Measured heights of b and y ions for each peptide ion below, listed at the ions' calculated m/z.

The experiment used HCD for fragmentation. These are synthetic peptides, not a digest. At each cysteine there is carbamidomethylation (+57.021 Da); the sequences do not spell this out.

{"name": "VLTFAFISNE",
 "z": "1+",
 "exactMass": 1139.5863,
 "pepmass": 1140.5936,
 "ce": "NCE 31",
 "mz_values": [148.060, 213.160, 262.103, 314.207, 349.135, 462.219, 532.313, 609.288, 679.381, 792.465, 827.393],
 "intensity_values": [36, 322, 202, 440, 428, 155, 1000, 155, 881, 155, 36],
 "ann": ["y1", "b2", "y2", "b3", "y3", "y4", "b5", "y5", "b6", "b7", "y7"]}

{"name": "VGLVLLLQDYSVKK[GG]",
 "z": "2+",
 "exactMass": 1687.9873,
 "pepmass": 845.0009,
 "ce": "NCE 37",
 "mz_values": [157.097, 261.156, 270.181, 369.250, 389.251, 482.334, 488.319, 575.351, 595.418, 708.502, 738.414, 853.441, 981.500, 1094.584, 1207.668, 1320.752],
 "intensity_values": [60, 300, 1000, 220, 910, 200, 230, 230, 90, 20, 210, 200, 160, 300, 200, 170],
 "ann": ["b2", "y1", "b3", "b4", "y2", "b5", "y3", "y4", "b6", "b7", "y5", "y6", "y7", "y8", "y9", "y10"]}

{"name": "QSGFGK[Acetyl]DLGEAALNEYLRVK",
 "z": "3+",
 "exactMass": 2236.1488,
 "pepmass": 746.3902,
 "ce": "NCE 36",
 "mz_values": [147.113, 216.098, 273.119, 402.282, 461.261, 515.366, 517.803, 588.840, 678.430, 681.872, 738.414, 807.472, 921.515, 1034.599, 1105.636, 1176.674, 1305.716, 1362.738, 1475.822, 1590.849],
 "intensity_values": [220, 230, 100, 140, 80, 120, 70, 90, 570, 80, 120, 340, 1000, 830, 520, 480, 120, 360, 120, 100],
 "ann": ["y1", "b2", "b3", "y3", "y7++", "y4", "y8++", "y10++", "y5", "y12++", "y13++", "y6", "y7", "y8", "y9", "y10", "y11", "y12", "y13", "y14"]}

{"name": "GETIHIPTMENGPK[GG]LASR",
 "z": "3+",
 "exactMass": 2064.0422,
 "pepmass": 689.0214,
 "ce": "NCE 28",
 "mz_values": [175.119, 187.071, 262.151, 288.119, 333.188, 393.235, 421.746, 425.227, 446.272, 478.767, 538.262, 543.289, 651.346, 659.333, 707.859, 764.401, 785.463, 832.930, 842.484, 849.446, 902.457, 939.996, 956.527, 980.487, 1085.570, 1109.530, 1223.573, 1280.594, 1414.711],
 "intensity_values": [110, 130, 140, 140, 210, 490, 480, 50, 270, 170, 290, 80, 1000, 70, 420, 180, 350, 110, 330, 100, 90, 80, 220, 180, 100, 170, 140, 120, 90],
 "ann": ["y1", "b2", "y2", "b3", "y3", "y6++", "y7++", "b8++", "y4", "y8++", "b5", "y9++", "b6", "y11++", "y12++", "y13++", "y6", "y14++", "y7", "b8", "b16++", "y16++", "y8", "b9", "y9", "b10", "b11", "b12", "y12"]}

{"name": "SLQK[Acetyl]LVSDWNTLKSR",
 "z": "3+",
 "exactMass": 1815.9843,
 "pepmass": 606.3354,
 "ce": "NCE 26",
 "mz_values": [175.119, 201.123, 262.151, 302.692, 329.182, 359.714, 390.246, 452.754, 499.287, 503.330, 510.267, 553.783, 603.317, 612.372, 659.859, 711.440, 718.421, 744.912, 808.941, 904.500, 1019.527, 1106.559, 1205.627, 1318.711],
 "intensity_values": [20, 270, 80, 20, 140, 30, 80, 200, 270, 60, 110, 690, 990, 130, 1000, 50, 100, 870, 550, 90, 50, 170, 80, 30],
 "ann": ["y1", "b2", "y2", "y5++", "b3", "y6++", "y3", "y7++", "b4", "y4", "y8++", "y9++", "y10++", "b5", "y11++", "b6", "y6", "y12++", "y13++", "y7", "y8", "y9", "y10", "y11"]}

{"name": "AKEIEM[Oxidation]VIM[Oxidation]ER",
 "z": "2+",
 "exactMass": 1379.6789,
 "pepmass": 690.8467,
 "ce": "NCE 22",
 "mz_values": [175.119, 200.139, 304.162, 329.182, 442.266, 451.197, 470.217, 564.281, 571.309, 591.281, 655.328, 663.349, 718.344, 810.385, 817.412, 930.496, 939.427, 1052.511, 1077.532, 1181.554, 1206.574],
 "intensity_values": [291, 1000, 190, 519, 468, 494, 38, 405, 430, 101, 316, 279, 177, 633, 228, 266, 734, 620, 51, 861, 139],
 "ann": ["y1", "b2", "y2", "b3", "b4", "y3", "y7++", "y4", "b5", "y9++", "y10++", "y5", "b6", "y6", "b7", "b8", "y7", "y8", "b9", "y9", "b10"]}

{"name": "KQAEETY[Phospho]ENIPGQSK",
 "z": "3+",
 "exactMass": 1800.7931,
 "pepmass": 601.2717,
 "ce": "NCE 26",
 "mz_values": [147.113, 234.145, 258.642, 315.184, 328.198, 419.225, 457.241, 465.684, 516.278, 530.205, 586.283, 587.227, 629.362, 643.769, 687.331, 743.405, 872.447, 930.360, 1059.403, 1173.446, 1286.530],
 "intensity_values": [10, 20, 150, 10, 10, 60, 20, 20, 1000, 60, 40, 140, 40, 150, 50, 50, 20, 80, 70, 290, 40],
 "ann": ["y1", "y2", "y5++", "y6++", "b3", "y4", "b4", "b7++", "y5", "b8++", "b5", "b9++", "y6", "b10++", "b6", "y7", "y8", "b7", "b8", "b9", "b10"]}

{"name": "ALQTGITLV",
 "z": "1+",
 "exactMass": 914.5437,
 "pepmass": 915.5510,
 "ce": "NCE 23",
 "mz_values": [185.128, 231.170, 313.187, 332.218, 414.235, 445.302, 471.256, 502.324, 584.340, 603.371, 685.388, 731.430, 798.472],
 "intensity_values": [10, 10, 90, 30, 120, 20, 330, 50, 1000, 270, 720, 160, 800],
 "ann": ["b2", "y2", "b3", "y3", "b4", "y4", "b5", "y5", "b6", "y6", "b7", "y7", "b8"]}

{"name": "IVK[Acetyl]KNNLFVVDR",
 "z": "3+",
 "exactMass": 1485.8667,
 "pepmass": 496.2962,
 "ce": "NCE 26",
 "mz_values": [175.119, 213.160, 244.645, 290.146, 318.179, 370.227, 383.265, 389.214, 426.769, 488.283, 500.303, 549.837, 552.812, 625.403, 635.351, 637.864, 687.399, 739.446, 748.435, 852.530, 862.478, 976.521, 999.599, 1104.616],
 "intensity_values": [160, 180, 30, 70, 60, 130, 80, 330, 180, 710, 70, 10, 130, 20, 1000, 930, 460, 150, 50, 90, 10, 80, 20, 30],
 "ann": ["y1", "b2", "y4++", "y2", "y5++", "b6++", "b3", "y3", "b7++", "y4", "b8++", "b9++", "y9++", "b5", "y5", "y10++", "y11++", "b6", "y6", "b7", "y7", "y8", "b8", "y9"]}

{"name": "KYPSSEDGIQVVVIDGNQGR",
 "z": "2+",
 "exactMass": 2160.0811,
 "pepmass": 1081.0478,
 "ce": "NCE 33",
 "mz_values": [175.119, 232.140, 292.166, 360.199, 389.218, 476.250, 531.263, 563.282, 646.290, 692.325, 759.374, 807.352, 815.920, 858.443, 935.469, 957.511, 977.457, 1017.000, 1056.580, 1105.516, 1184.638, 1204.584, 1297.722, 1303.653, 1354.744, 1402.721, 1469.771, 1598.813, 1630.832, 1685.845, 1869.930],
 "intensity_values": [90, 40, 100, 30, 20, 30, 1000, 20, 410, 30, 540, 180, 40, 760, 840, 710, 150, 230, 440, 60, 630, 80, 140, 100, 450, 60, 150, 20, 30, 30, 60],
 "ann": ["y1", "y2", "b2", "y3", "b3", "b4", "y5", "b5", "y6", "b6", "y7", "b7", "b15++", "y8", "y18++", "y9", "b9", "y19++", "y10", "b10", "y11", "b11", "y12", "b12", "y13", "b13", "y14", "y15", "b15", "y16", "y18"]}

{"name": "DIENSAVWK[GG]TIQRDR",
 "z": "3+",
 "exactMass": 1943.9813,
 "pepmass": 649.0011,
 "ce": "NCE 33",
 "mz_values": [175.119, 229.118, 290.146, 358.161, 394.722, 515.791, 608.831, 658.365, 693.884, 737.400, 794.421, 858.942],
 "intensity_values": [90, 130, 10, 30, 10, 30, 150, 130, 180, 270, 520, 1000],
 "ann": ["y1", "b2", "y2", "b3", "y6++", "y7++", "y8++", "y9++", "y10++", "y11++", "y12++", "y13++"]}